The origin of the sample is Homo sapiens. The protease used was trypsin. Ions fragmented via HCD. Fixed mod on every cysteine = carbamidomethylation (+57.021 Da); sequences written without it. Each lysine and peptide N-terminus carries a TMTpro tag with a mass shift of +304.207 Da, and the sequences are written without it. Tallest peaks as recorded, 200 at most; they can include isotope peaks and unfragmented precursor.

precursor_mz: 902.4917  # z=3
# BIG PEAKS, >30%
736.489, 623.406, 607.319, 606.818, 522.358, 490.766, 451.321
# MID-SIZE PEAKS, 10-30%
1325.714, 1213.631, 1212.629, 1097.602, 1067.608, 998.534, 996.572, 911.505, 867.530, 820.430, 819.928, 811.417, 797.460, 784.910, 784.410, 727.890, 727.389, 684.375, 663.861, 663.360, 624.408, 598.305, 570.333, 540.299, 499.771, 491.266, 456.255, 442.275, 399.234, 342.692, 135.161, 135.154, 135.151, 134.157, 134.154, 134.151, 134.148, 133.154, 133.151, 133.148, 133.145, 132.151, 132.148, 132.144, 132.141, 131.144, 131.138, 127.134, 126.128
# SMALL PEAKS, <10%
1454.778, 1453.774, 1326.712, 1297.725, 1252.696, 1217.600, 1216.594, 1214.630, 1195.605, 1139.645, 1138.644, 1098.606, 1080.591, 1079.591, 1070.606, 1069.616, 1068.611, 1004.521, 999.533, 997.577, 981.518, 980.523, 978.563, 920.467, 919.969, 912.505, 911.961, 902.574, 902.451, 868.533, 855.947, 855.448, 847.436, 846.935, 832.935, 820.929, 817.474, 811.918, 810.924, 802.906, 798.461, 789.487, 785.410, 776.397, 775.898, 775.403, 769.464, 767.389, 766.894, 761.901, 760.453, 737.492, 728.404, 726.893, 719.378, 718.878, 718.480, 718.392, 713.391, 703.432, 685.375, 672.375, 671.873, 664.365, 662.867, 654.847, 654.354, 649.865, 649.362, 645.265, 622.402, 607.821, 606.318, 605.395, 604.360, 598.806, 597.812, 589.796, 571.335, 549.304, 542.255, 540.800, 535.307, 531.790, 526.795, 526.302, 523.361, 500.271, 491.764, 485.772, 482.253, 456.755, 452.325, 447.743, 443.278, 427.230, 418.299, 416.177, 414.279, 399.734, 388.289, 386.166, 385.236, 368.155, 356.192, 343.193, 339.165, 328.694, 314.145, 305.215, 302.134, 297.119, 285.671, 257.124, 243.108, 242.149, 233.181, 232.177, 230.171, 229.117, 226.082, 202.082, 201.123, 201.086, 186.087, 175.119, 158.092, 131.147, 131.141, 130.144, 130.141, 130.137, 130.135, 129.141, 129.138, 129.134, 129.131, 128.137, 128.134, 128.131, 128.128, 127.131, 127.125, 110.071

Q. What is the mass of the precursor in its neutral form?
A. 2704.453 Da. Working: subtract the proton mass 1.00728 from the m/z, then multiply by 3.

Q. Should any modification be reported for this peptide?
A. Modifications to report: none.

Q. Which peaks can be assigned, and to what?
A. y1 +K 451.321, y2 +A 522.358, y3 +T 623.406, y4 +L 736.489, y5 +M 867.530, y6 +E 996.572, y7 +A 1067.608, y8 +A 1138.644, y9 +N 1252.696, b1 +H 442.275, b2 +Q 570.333, b2^2 285.671, b3 +N 684.375, b3^2 342.692, b4 +L 797.460, b4^2 399.234, b5 +N 911.505, b5^2 456.255, b6 +S 998.534, b6^2 499.771, b7 +V 1097.602, b7^2 549.304, b8 +D 1212.629, b8^2 606.818, b9 +L 1325.714, b9^2 663.360, b10 +Q 1453.774, b10^2 727.389, b11^2 +N 784.410, b12^2 +A 819.928, b13^2 +A 855.448, b14^2 +E 919.969, y3-18 605.395, y4-18 718.480, y6-18 978.563, b5-17^2 447.743, b6-18 980.523, b6-18^2 490.766, b7-18 1079.591, b7-18^2 540.299, b8-17 1195.605, b8-18^2 597.812, b8-17^2 598.305, b9-18^2 654.354, b9-17^2 654.847, b10-18^2 718.392, b10-17^2 718.878, b11-18^2 775.403, b11-17^2 775.898, b12-18^2 810.924, b12-17^2 811.417, b13-17^2 846.935, a1 414.279, a4 769.464, a9 1297.725, internal NA-28 158.092, internal NA 186.087, internal AE 201.086, internal DL-28 201.123, internal NS 202.082, internal DL 229.117, internal LQ 242.149, internal QN 243.108, internal NAA 257.124, internal SVD 302.134, internal QNA 314.145, internal QNL 356.192, internal NAAE 386.166, internal NSVD 416.177, internal LQNA 427.230, imm(H) 110.071, intact tag 305.215, reporter ion 126.128, reporter ion 127.125, reporter ion 127.131, reporter ion 127.134, reporter ion 128.128, reporter ion 128.131, reporter ion 128.134, reporter ion 128.137, reporter ion 129.131, reporter ion 129.134, reporter ion 129.138, reporter ion 129.141, reporter ion 130.135, reporter ion 130.137, reporter ion 130.141, reporter ion 130.144, reporter ion 131.138, reporter ion 131.141, reporter ion 131.144, reporter ion 131.147, reporter ion 132.141, reporter ion 132.144, reporter ion 132.148, reporter ion 132.151, reporter ion 133.145, reporter ion 133.148, reporter ion 133.151, reporter ion 133.154, reporter ion 134.148, reporter ion 134.151, reporter ion 134.154, reporter ion 134.157, reporter ion 135.151, reporter ion 135.154, reporter ion 135.161, b3^2+i 343.193, b4^2+i 399.734, b1+i 443.278, y1+i 452.325, b5^2+i 456.755, b6-18^2+i 491.266, b6-18^2+2i 491.764, b6^2+i 500.271, y2+i 523.361, b7-18^2+i 540.800, b2+i 571.335, b8-17^2+i 598.806, b8^2+i 607.319, b8^2+2i 607.821, y3+i 624.408, b9^2+i 663.861, b9^2+2i 664.365, b3+i 685.375, b10-17^2+i 719.378, b10^2+i 727.890, y4+i 737.492, b11-17^2+i 776.397, b11^2+i 784.910, b11^2+2i 785.410, b4+i 798.461, b12-17^2+i 811.918, b12^2+i 820.430, b12^2+2i 820.929, b13-17^2+i 847.436, b13^2+i 855.947, y5+i 868.533, b5+i 912.505, b14^2+i 920.467, b6-18+i 981.518, y6+i 997.577, b6+i 999.533, y7+i 1068.611, y7+2i 1069.616, b7-18+i 1080.591, b7+i 1098.606, y8+i 1139.645, b8+i 1213.631, b8+2i 1214.630, b9+i 1326.712, b10+i 1454.778

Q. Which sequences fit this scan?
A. HQNLNSVDLQNAAEMLTAK
Confidence in the match: 99%

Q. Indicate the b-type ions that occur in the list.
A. b1, b2, b3, b4, b5, b6, b7, b8, b9, b10, b11, b12, b13 and b14.

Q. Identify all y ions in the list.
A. y1, y2, y3, y4, y5, y6, y7, y8 and y9.

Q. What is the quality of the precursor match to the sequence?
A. Calc. m/z 902.4894, error +2.6 ppm.